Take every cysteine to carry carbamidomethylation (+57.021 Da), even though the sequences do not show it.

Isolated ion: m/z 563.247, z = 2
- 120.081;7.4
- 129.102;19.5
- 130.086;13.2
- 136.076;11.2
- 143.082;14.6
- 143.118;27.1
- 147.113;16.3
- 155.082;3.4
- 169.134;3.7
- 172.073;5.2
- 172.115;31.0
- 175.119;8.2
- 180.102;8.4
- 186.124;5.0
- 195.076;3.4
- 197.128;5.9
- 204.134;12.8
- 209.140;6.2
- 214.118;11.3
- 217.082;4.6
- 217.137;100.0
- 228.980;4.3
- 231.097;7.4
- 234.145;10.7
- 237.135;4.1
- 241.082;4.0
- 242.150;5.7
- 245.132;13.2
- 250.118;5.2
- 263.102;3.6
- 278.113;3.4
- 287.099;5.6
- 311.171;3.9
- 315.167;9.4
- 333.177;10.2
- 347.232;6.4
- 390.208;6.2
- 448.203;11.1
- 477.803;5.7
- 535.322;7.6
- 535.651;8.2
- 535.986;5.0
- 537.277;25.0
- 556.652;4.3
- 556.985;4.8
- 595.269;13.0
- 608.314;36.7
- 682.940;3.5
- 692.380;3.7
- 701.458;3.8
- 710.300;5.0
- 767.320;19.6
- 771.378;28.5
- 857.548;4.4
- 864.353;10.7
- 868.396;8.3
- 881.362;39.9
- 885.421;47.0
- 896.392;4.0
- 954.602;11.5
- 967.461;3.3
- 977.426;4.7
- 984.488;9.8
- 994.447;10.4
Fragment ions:
147.113 → y1 +K
204.134 → y2 +G
333.177 → y3 +E
448.203 → y4 +D
595.269 → y5 +F
710.300 → y6 +D
767.320 → y7 +G
881.362 → y8 +N
994.447 → y9 +L
245.132 → b2 +ML
129.102 → y1-H2O
130.086 → y1-NH3
186.124 → y2-H2O
315.167 → y3-H2O
977.426 → y9-NH3
217.137 → a2
287.099 → int(NGD)
120.081 → Imm-F
Sequence: MLNGDFDEGK (99%)
Molecular formula: C47H72N12O18S | Monoisotopic mass: 1124.4808 Da | Intensity explained: 42% | Backbone bonds with an ion: 9 of 9 | Measured neutral mass: 1124.479 Da | Stretches of unproven order: none

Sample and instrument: The peptides result from digestion with trypsin. MS/MS on Orbitrap Exploris 480, fragmentation by HCD.